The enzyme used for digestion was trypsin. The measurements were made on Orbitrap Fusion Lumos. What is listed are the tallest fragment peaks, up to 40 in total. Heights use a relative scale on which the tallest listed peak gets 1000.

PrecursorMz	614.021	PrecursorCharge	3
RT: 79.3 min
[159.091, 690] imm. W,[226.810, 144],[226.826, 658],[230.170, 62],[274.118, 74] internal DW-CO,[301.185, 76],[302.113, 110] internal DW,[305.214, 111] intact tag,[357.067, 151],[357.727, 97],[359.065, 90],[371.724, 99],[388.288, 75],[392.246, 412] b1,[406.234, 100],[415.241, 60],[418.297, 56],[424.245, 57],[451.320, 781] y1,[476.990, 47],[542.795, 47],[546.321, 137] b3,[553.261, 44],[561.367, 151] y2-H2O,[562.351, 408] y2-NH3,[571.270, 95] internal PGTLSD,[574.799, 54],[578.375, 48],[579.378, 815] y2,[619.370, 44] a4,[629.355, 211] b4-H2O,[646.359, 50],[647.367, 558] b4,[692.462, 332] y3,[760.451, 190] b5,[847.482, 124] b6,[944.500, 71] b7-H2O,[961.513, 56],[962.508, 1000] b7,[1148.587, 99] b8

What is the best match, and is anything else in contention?
1. [TMTpro]-SPGTLSDWLQK[TMTpro] (prob. 99%)

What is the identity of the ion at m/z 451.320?
m/z: 451.320 | Ion: y1 | Description: the last residue (K), charge 1+

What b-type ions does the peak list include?
b1, b3, b4, b5, b6, b7 and b8.

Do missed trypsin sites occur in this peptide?
Missed cleavages: none.

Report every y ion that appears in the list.
y1, y2 and y3.